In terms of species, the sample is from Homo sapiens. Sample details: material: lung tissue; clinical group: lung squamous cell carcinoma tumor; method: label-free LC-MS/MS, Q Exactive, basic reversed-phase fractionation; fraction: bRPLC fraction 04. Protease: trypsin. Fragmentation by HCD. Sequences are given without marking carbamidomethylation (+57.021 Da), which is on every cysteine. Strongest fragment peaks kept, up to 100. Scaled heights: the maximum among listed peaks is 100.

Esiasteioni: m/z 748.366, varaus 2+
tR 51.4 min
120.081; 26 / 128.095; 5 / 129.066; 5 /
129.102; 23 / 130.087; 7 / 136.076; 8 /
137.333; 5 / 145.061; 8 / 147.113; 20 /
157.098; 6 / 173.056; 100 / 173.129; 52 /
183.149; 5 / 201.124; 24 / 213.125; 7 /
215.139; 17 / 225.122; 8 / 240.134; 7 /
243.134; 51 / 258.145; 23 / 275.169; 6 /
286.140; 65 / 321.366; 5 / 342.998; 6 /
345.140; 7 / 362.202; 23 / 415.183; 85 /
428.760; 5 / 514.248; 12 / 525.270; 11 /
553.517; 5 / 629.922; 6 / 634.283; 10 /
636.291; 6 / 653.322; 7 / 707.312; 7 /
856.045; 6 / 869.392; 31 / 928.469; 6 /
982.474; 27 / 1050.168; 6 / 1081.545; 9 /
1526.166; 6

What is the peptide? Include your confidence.
(+43.01)-ELEVLSEQYSQK
Probability: 0.99
Runners-up: -

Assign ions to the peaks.
- y1, 147.11
- y2, 275.17
- y3, 362.20
- y4, 525.27
- y5, 653.32
- y7, 869.39
- y8, 982.47
- y9, 1081.55
- b1, 173.06
- b2, 286.14
- b3, 415.18
- b4, 514.25
- y1-H2O, 129.10
- y1-NH3, 130.09
- y5-NH3, 636.29
- a1, 145.06
- a2, 258.15
- LS-CO internal, 173.13
- LS internal, 201.12
- LE-CO internal, 215.14
- LE-H2O internal, 225.12
- LE internal, 243.13
- SEQ internal, 345.14
- immonium Y, 136.08

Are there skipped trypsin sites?
No, none.

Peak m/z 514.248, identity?
At m/z 514.248 the ion is b4, which denotes the first 4 residues (ELEV), charge 1+.